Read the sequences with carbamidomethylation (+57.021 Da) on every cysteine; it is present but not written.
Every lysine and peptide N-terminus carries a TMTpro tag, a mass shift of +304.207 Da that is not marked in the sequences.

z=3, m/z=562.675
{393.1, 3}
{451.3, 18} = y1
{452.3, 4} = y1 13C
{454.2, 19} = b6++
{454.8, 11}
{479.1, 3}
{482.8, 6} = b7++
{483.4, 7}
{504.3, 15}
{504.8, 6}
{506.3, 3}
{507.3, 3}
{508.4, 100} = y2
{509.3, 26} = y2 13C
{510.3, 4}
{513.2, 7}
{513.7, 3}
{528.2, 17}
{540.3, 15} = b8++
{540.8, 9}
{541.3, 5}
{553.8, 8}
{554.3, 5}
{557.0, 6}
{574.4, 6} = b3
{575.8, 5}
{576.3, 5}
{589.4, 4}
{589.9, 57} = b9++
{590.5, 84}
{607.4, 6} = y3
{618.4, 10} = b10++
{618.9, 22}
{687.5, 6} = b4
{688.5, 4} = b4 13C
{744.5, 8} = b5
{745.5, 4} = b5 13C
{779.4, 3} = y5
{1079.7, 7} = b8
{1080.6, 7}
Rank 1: AVVLGYGDVGK
Confidence: 0.99
Next best: none found
Modified residues: only the fixed ones; Chemical formula: C65[13C]14H130N14[15N]4O21; Theoretical neutral mass: 1685.0009 Da; Share of listed intensity explained: 55%; Backbone bonds with an ion: 8 of 10; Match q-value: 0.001; From protein: Adenosylhomocysteinase (ahcY, A0A291Q9P7); Observed mass: 1685.003 Da; Stretches of unproven order: A1-V3

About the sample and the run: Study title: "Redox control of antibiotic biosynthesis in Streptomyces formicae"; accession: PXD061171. The sample was prepared from Streptomyces formicae. Conditions of this sample: material: whole-cell biomass; medium: SFM agar; time: 5 days growth. Proteolysis was carried out with trypsin. MS2 spectra: CID, acquired on Orbitrap Eclipse. Fragment masses are of low resolution, good to about 0.5 m/z.